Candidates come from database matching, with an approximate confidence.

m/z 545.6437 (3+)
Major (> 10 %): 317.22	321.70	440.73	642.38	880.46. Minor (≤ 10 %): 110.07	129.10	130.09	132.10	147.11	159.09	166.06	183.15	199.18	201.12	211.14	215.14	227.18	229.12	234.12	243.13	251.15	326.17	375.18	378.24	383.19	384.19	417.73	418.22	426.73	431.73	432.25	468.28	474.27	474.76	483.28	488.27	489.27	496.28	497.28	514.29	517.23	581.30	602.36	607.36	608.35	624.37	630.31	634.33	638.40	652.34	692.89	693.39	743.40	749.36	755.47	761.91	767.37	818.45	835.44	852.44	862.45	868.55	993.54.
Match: IHKDSADLLPLDGLK
Conf.: 99%
PTMs: none
Molecular formula: C73H123N19O23
Calculated monoisotopic mass: 1633.9039 Da
Error: +3.3 ppm
Intensity explained: 81%
Source protein: Nuclear receptor-interacting protein 3 (NRIP3, Q9NQ35)
Protein positions: 36-50
Organism: Homo sapiens
Neutral mass: 1633.909 Da
Order taken from the database: I1-H2, K3-S5, P10-L11, G13-L14
Peak labels:
110.07 → imm H
129.10 → y1-H2O
130.09 → y1-NH3
147.11 → y1
183.15 → internal LP-CO
199.18 → internal LL-CO
201.12 → internal DL-CO
211.14 → internal LP
227.18 → internal LL
229.12 → internal DL
251.15 → b2
317.22 → y3
321.70 → y6++
326.17 → internal PLD
375.18 → b7-H2O++
378.24 → y7++
383.19 → internal PLDG
384.19 → b7++
431.73 → b8-H2O++
432.25 → y4
440.73 → b8++
488.27 → b9-H2O++
496.28 → internal PLDGL
497.28 → b9++
581.30 → b5
624.37 → y6-H2O
634.33 → b6-H2O
642.38 → y6
652.34 → b6
692.89 → y13++
693.39 → y13++ M+1
749.36 → b7-H2O
755.47 → y7
767.37 → b7
862.45 → b8-H2O
868.55 → y8
880.46 → b8
993.54 → b9

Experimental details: Species of origin: Homo sapiens. Note that fragmentation was by HCD.